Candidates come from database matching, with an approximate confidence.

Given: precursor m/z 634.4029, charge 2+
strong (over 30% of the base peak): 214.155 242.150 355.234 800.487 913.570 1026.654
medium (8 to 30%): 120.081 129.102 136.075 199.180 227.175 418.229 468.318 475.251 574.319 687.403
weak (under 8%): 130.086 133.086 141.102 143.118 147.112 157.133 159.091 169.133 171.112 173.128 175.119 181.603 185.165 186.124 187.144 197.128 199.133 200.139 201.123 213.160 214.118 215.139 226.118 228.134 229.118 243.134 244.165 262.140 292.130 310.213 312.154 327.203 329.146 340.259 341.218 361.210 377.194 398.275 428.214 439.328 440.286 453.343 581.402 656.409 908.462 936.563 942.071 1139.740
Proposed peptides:
- [Carbamidomethyl]-ALLLLLVGGVDK	0.85
- none of these	0.15
Elemental formula: C59H106N14O16
Mass error: +0.1 ppm
Share of listed intensity explained: 78%
Marked peaks: 147.112: y1 | 262.140: y2 | 361.210: y3 | 418.229: y4 | 475.251: y5 | 574.319: y6 | 687.403: y7 | 800.487: y8 | 913.570: y9 | 1026.654: y10 | 1139.740: y11 | 242.150: b2 | 355.234: b3 | 468.318: b4 | 581.402: b5 | 129.102: y1-H2O | 130.086: y1-NH3 | 214.155: a2 | 185.165: int(LV-CO) | 199.180: int(LL-CO) | 213.160: int(LV) | 214.118: int(VGG) | 227.175: int(LL) | 327.203: int(LVGG) | 329.146: int(GGVD) | 340.259: int(LLL) | 439.328: int(LLLV) | 453.343: int(LLLL)

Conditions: Sample source (organism): Drosophila melanogaster. The sample: material: ovary; genotype: transgenic Zucchini-TurboID; treatment: bait: Zucchini-TurboID; extract: streptavidin-enriched biotinylated peptides. Digestion was done with trypsin. Data were collected with HCD fragmentation on Orbitrap Eclipse.